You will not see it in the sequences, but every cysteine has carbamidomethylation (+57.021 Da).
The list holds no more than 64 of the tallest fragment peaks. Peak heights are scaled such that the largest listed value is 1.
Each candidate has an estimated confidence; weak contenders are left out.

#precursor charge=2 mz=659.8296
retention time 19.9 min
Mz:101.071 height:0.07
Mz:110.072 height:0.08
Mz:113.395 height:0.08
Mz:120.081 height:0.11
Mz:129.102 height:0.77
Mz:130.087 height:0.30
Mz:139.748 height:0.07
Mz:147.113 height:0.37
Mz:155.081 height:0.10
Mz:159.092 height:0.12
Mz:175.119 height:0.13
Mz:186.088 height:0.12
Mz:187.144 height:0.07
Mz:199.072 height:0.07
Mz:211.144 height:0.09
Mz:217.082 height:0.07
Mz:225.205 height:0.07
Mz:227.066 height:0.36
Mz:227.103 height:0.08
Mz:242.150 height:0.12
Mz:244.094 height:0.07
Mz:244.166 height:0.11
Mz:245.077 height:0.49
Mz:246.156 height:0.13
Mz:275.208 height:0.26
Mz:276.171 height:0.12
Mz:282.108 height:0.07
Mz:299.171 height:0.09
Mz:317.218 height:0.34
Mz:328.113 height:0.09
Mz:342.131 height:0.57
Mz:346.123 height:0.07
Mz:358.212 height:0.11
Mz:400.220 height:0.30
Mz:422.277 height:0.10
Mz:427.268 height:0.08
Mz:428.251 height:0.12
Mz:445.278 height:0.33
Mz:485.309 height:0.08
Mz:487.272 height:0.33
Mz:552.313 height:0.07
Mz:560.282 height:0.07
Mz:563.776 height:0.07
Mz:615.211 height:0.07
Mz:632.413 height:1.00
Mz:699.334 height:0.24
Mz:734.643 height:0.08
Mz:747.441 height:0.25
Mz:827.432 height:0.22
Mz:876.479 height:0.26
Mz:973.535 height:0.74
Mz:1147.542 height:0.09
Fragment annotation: 147.113 = y1 | 275.208 = y2 | 422.277 = y3 | 632.413 = y5 | 747.441 = y6 | 876.479 = y7 | 973.535 = y8 | 487.272 = y8^2 | 245.077 = b2 | 346.123 = b3 | 129.102 = y1-H2O | 130.087 = y1-NH3 | 227.066 = b2-H2O | 328.113 = b3-H2O | 217.082 = a2 | 211.144 = internal PL | 227.103 = internal PE | 276.171 = internal FK | 342.131 = internal PED | 358.212 = internal PLF | 699.334 = internal PEDPLF | 120.081 = imm. F
Candidate: EDTPEDPLFKK, probability 0.99
Molecular formula: C59H91N13O21
Calculated mass: 1317.6452 Da
Bond coverage: 8 of 10
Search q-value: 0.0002
From protein: Dehydrogenase/reductase SDR family member 1 (Dhrs1, Q99L04)

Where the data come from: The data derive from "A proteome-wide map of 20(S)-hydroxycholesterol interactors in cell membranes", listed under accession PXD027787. Species sampled: Mus musculus. Experimental condition: strain: NIH3T3; material: cell lysate; extract: biotinylated 20(S)-hydroxycholesterol probe pulldown. Protease: trypsin. Precursors were fragmented using HCD.